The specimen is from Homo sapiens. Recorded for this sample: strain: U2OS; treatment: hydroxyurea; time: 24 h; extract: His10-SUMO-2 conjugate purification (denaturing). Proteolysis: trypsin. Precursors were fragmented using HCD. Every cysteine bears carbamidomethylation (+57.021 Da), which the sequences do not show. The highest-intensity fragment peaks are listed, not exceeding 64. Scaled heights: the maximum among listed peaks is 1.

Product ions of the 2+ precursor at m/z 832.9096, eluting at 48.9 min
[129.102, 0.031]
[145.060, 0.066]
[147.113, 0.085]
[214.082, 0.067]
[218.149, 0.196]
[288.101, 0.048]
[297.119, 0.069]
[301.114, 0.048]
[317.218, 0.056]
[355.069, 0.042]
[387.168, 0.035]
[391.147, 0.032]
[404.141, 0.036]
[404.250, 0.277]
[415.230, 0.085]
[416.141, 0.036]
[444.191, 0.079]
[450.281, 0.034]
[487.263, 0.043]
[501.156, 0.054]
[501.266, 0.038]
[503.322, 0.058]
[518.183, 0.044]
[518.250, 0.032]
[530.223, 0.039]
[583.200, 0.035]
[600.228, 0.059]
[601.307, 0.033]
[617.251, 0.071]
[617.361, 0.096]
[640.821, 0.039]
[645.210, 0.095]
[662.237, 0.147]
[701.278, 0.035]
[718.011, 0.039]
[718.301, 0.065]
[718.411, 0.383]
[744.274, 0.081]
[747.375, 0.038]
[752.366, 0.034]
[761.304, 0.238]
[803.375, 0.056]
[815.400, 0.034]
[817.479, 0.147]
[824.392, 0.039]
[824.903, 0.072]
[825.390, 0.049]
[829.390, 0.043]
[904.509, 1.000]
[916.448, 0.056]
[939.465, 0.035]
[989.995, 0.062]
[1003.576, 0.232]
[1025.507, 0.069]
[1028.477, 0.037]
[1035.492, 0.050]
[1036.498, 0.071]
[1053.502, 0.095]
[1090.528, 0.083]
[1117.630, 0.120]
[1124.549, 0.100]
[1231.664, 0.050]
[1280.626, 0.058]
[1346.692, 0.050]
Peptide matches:
- (carb)-TSSDNNVSVTNVSVAK - 99%
Modifications: carbamylation on the N-terminus | Explained intensity: 64% | Backbone bonds with an ion: 14 of 15 | Protein: RecQ-like DNA helicase BLM (BLM, P54132) | Location: 41-56 | Measured neutral mass: 1663.805 Da
Peak identities:
- y1-H2O, 129.102
- b1, 145.060
- y1, 147.113
- b2-H2O, 214.082
- y2, 218.149
- b3-H2O, 301.114
- y3, 317.218
- int(SSDN), 404.141
- y4, 404.250
- b4-H2O, 416.141
- y5, 503.322
- y6, 617.361
- b6-NH3, 645.210
- b6, 662.237
- y7, 718.411
- b7-NH3, 744.274
- y15-NH3^2, 752.366
- b7, 761.304
- y8, 817.479
- prec-NH3^2, 824.392
- y9, 904.509
- y10, 1003.576
- y11, 1117.630
- y12, 1231.664
- y13, 1346.692